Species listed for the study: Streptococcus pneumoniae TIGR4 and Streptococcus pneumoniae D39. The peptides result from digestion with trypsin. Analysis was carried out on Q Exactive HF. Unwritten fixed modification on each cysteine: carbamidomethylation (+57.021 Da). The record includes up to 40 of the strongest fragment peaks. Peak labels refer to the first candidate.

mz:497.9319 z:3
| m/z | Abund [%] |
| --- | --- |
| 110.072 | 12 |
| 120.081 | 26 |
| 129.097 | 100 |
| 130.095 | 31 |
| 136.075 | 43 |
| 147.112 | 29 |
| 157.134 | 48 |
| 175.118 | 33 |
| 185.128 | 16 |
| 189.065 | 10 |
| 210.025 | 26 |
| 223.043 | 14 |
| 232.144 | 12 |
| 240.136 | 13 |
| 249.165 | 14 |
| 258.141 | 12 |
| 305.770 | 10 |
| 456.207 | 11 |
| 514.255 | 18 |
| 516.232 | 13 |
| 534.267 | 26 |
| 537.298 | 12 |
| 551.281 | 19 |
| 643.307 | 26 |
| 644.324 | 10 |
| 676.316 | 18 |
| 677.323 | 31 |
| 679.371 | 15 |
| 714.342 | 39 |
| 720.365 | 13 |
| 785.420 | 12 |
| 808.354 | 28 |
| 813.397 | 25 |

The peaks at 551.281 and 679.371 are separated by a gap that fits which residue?
Spacing 128.090 -> lysine (K), residue mass 128.095.

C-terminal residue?
K = lysine.

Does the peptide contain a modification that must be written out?
No, there is none to report.

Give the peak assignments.
714.342 = b6, 147.112 = y1, 643.307 = b5, 120.081 = F immonium, 813.397 = b7, 551.281 = y4, 514.255 = b4, 679.371 = y5, 258.141 = y2-17

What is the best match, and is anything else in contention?
LRDEEAVKEFQK
Posterior probability: 99%

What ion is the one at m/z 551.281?
The peak at m/z 551.281 is y4: the last 4 residues (EFQK), charge 1+.

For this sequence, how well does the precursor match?
m/z calculated: 497.9316. Resulting error: +0.6 ppm.

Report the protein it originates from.
Protein translocase subunit SecA (secA, Q04J70, Streptococcus pneumoniae), residues 701 to 712.